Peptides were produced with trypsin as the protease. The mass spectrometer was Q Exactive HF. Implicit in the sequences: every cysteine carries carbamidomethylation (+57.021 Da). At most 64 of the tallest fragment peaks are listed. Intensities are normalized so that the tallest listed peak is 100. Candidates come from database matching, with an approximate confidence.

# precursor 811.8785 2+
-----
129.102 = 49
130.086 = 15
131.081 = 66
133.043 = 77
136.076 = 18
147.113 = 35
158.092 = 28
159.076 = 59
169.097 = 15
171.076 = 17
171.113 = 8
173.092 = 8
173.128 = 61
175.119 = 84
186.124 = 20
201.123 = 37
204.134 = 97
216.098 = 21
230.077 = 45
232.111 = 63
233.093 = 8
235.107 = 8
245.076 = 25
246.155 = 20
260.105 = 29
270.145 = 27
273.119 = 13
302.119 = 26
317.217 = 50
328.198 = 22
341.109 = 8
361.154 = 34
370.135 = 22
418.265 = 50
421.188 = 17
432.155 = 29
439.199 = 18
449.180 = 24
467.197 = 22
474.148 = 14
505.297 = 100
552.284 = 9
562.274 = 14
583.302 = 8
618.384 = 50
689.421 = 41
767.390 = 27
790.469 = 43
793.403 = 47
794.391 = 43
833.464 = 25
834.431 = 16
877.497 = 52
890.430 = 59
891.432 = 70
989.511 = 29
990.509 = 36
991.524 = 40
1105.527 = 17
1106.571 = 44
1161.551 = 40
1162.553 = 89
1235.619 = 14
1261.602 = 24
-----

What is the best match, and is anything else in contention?
SAGGDEDNSTALSTLGK (prob. 99%)

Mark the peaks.
y1-H2O at 129.102, y1-NH3 at 130.086, a2 at 131.081, y1 at 147.113, b2 at 159.076, y2-H2O at 186.124, y2 at 204.134, b3 at 216.098, int(GGD) at 230.077, b4 at 273.119, y3 at 317.217, b5-H2O at 370.135, y4 at 418.265, int(DEDN) at 474.148, y5 at 505.297, y6 at 618.384, y7 at 689.421, y8 at 790.469, y9 at 877.497, y11 at 1106.571, y12 at 1235.619

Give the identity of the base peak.
Peak m/z 505.297 -> y5: the last 5 residues (STLGK), charge 1+.

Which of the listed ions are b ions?
b2, b3 and b4.